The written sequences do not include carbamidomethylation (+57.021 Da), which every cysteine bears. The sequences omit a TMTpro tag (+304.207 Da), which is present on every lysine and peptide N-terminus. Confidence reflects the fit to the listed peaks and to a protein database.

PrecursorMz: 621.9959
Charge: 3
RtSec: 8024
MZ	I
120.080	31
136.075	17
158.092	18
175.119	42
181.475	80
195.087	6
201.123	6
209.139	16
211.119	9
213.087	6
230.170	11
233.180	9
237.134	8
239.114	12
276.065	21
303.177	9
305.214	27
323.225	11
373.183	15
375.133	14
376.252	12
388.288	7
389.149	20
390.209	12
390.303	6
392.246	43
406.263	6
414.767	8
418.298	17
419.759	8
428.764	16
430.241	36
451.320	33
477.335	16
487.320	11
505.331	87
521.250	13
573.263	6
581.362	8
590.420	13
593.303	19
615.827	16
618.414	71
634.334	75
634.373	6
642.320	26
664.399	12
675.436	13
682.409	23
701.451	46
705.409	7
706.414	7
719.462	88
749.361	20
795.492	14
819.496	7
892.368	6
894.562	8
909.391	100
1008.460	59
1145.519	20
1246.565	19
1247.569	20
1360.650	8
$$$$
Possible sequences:
1. SLITHVCDLMSGAR: high, 99%
Modifications: only the fixed ones; Elemental formula: C72[13C]7H135N21[15N]2O24S2; Mass error: -0.5 ppm; Explained intensity: 68%; Backbone bonds with an ion: 12 of 13; Measured neutral mass: 1862.966 Da
Ion assignments:
175.119	y1+
303.177	y3+
390.209	y4+
521.250	y5+
634.334	y6+
749.361	y7+
909.391	y8+
1008.460	y9+
1145.519	y10+
573.263	y10++
1246.565	y11+
392.246	b1+
505.331	b2+
618.414	b3+
719.462	b4+
428.764	b5++
615.827	b8++
158.092	y1-NH3+
373.183	y4-NH3+
892.368	y8-NH3+
487.320	b2-H2O+
701.451	b4-H2O+
419.759	b5-H2O++
477.335	a2+
590.420	a3+
209.139	internal HV-CO
211.119	internal TH-CO
237.134	internal HV
239.114	internal TH
276.065	internal CD
375.133	internal VCD
389.149	internal CDL
305.214	whole tag
1247.569	y11+ 13C

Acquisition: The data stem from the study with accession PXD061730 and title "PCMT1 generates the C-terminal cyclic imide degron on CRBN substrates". Species in the dataset: Homo sapiens and Mus musculus. Sample details: run type: fraction series; material: hippocampus; tmt channels: wild type and Crbn knockout mice (4 each); fraction: 10. The protease here was trypsin. Peptides were fragmented with HCD and the spectra were recorded on Orbitrap Eclipse.